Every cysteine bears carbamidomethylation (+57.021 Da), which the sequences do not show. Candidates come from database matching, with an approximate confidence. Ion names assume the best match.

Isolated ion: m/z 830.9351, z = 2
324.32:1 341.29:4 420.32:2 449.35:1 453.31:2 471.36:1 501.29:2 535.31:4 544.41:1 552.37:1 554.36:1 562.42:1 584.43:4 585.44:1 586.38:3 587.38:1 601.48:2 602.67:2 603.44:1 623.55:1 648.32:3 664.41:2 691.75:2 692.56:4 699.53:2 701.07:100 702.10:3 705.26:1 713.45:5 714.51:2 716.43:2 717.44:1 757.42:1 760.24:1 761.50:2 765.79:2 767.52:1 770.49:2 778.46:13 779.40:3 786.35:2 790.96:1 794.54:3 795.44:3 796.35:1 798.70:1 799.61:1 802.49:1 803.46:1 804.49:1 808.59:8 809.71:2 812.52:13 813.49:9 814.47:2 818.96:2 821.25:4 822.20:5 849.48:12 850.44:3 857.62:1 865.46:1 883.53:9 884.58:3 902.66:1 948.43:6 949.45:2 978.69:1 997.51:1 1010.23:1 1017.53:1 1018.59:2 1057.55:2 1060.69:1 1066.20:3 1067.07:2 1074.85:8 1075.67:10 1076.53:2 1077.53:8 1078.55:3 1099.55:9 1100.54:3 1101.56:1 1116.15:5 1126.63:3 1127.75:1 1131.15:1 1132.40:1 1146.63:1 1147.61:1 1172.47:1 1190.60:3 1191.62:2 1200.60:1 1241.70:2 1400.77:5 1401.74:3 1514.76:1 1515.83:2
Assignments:
701.07 y12(2+)
812.52 b7
778.46 y6
849.48 y7
813.49 b7 M+1
883.53 b8
1077.53 y9
948.43 y8
1400.77 y12
822.20 precursor-H2O(2+)
713.45 b6
535.31 y4
584.43 b5
1126.63 b10
1401.74 b12
1078.55 y9 M+1
850.44 y7 M+1
779.40 y6 M+1
884.58 b8 M+1
1190.60 y10
794.54 b7-H2O
949.45 y8 M+1
664.41 y5
714.51 b6 M+1
1191.62 y10 M+1
585.44 b5 M+1
1127.75 b10 M+1
Possible identities:
1. FIPLLEVANEDCLK [99%]
Theoretical neutral mass: 1659.8542 Da
Error: +0.9 ppm
Matched intensity: 59%
Bond coverage: 9 of 13
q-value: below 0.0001
Precursor neutral mass: 1659.856 Da
Order not fixed by the main ion series: F1-I2, P3-L4, D11-C12, L13-K14

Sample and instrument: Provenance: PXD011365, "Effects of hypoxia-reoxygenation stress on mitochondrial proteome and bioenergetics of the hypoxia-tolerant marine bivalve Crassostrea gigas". The sample was taken from Magallana gigas. Sample conditions: material: gill mitochondria; extract: phosphoprotein-enriched mitochondrial proteins. The sample was digested using trypsin. MS2 resolution: low (0.5 m/z tolerance).